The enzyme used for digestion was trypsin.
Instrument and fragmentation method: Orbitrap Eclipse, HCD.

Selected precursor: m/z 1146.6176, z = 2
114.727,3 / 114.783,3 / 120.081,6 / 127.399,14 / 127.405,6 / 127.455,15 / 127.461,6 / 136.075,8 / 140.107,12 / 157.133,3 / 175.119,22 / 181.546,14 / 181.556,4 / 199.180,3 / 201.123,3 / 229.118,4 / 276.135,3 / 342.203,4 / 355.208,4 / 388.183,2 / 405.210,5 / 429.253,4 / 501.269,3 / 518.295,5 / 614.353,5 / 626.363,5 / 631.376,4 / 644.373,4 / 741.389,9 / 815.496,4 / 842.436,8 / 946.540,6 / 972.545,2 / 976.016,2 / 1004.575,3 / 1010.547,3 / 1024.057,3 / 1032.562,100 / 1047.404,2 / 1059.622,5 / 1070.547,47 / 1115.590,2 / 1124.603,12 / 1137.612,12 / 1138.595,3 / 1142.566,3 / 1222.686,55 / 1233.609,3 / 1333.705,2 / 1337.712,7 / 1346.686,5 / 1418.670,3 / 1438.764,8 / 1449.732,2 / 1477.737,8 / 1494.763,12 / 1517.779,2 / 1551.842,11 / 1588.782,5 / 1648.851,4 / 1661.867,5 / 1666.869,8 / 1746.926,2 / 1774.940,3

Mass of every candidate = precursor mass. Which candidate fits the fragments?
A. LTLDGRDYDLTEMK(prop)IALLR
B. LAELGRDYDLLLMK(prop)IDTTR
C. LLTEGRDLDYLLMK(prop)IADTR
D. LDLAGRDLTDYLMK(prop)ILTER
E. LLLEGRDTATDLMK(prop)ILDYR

D
b and y ions that find a matching peak: 1 for A, 1 for B, 1 for C, 24 for D and 1 for E.

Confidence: 90%
Assignments:
y_17²⁺: 1032.562
y_9: 1222.686
b_10: 1070.547
y_1: 175.119
p-H2O²⁺: 1137.612
y_12: 1551.842
b_7: 741.389
y_13: 1666.869
y_11: 1438.764
b_13: 1477.737
imm(Y): 136.075
y_10: 1337.712
y_7: 946.540
y_5-NH3: 614.353
b_6: 626.363
y_3: 405.210
b_12: 1346.686
y_8: 1059.622
b_14: 1661.867
y_4: 518.295
y_5: 631.376
y_6: 815.496
b_2: 229.118
b_3: 342.203
int LMK(prop): 429.253
y_13-H2O: 1648.851
b_15: 1774.940
b_11: 1233.609
y_17-NH3²⁺: 1024.057
y_4-NH3: 501.269
a_2: 201.123
y_3-NH3: 388.183
y_16²⁺: 976.016
a_13: 1449.732